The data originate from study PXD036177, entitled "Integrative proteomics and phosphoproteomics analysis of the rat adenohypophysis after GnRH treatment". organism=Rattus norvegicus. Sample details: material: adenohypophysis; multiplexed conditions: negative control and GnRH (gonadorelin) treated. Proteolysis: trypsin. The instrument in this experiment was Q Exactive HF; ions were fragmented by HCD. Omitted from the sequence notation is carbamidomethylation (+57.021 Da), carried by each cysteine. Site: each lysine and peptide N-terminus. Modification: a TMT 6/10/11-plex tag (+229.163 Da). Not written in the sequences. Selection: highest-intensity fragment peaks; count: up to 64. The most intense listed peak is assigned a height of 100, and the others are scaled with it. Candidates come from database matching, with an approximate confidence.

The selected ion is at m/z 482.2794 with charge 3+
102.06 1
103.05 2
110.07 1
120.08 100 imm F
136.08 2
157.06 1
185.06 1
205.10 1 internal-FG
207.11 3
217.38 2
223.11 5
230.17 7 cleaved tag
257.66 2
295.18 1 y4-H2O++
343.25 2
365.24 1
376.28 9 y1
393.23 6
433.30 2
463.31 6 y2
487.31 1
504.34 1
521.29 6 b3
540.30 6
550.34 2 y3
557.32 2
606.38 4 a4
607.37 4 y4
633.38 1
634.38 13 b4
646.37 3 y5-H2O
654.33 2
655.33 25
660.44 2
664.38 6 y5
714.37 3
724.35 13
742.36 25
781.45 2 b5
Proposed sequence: FSGLFGGSSK (almost certain)
PTMs: only the fixed ones
Chemical formula: C61[13C]8H107N13[15N]2O18
Theoretical neutral mass: 1443.8128 Da
Error: +2.5 ppm
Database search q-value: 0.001
Organism: Rattus norvegicus
Neutral mass: 1443.816 Da
Peptide ends: one end was not made by the enzyme
Order not fixed by the main ion series: F1-G3